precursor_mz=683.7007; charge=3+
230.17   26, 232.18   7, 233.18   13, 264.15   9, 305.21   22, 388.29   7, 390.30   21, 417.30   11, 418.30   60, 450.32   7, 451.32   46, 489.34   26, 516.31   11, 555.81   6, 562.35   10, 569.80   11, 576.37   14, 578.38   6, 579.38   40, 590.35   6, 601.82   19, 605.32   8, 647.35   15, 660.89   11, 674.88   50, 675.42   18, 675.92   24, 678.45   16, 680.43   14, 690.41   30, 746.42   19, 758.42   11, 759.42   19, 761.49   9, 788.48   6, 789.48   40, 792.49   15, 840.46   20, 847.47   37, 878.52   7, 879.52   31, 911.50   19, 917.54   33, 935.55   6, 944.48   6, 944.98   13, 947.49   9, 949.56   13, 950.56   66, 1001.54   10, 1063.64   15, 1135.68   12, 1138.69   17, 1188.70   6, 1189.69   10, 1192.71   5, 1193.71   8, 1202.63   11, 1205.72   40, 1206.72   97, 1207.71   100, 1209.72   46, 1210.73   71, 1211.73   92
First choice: [TMTpro]-PNMVTPGHAC[Carbamidomethyl]TQK[TMTpro]
Assignment confidence: near certain, 99%
Mods: a TMTpro tag on the N-terminus, carbamidomethylation on C10 and a TMTpro tag on K13 | Monoisotopic mass: 2048.0792 Da | Bond coverage: 10 of 12 | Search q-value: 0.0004 | Order not fixed by the main ion series: P1-N2, P6-G7
Matched peaks:
y1: 451.32
y2: 579.38
b5: 847.47
intact tag: 305.21
y4: 840.46
b4: 746.42
y5: 911.50
y8^2+: 601.82
b3: 647.35
y3: 680.43
b8^2+: 569.80
b2: 516.31
y8: 1202.63
y2-NH3: 562.35
b7: 1001.54
b9^2+: 605.32

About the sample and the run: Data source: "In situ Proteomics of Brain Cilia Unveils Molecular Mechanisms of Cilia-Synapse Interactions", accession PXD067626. This sample is of Mus musculus origin. Experimental condition: extract: streptavidin-enriched biotinylated proteins; fraction: fraction 8. For digestion, trypsin was used. Fragment ions were generated by HCD.